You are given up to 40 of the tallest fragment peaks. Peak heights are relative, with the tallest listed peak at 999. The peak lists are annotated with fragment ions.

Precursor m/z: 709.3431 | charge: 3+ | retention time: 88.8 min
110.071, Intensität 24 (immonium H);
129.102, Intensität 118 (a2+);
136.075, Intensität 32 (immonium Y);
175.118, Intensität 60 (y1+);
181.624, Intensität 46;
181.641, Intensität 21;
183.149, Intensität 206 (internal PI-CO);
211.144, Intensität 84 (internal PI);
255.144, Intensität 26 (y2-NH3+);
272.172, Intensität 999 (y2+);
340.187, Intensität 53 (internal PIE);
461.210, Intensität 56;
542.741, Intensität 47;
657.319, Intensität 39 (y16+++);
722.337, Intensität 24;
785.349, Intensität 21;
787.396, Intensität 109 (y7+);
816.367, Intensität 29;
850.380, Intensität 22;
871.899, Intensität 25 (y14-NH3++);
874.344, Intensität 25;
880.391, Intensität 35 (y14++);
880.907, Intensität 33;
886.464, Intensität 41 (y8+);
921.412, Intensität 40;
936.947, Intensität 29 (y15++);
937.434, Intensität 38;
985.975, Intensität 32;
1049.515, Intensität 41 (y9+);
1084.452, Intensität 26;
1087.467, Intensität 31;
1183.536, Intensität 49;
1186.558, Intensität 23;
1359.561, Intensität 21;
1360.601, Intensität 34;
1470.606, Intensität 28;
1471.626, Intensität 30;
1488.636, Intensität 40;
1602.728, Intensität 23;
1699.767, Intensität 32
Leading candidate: GVPIEWEEHYVGTEIDPR - 0.90
Modifications: none
Mass error: -2.0 ppm
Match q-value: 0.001
Neutral mass: 2125.007 Da
Peptide ends: one end was not made by the enzyme

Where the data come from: The material is from Arabidopsis thaliana. Experimental condition: genotype: DCS2 overexpression (YFP tag); treatment: immunoprecipitation bait DCS2 (YFP tag). Proteins were cut into peptides with trypsin. Fragmentation: HCD; instrument: Orbitrap Fusion.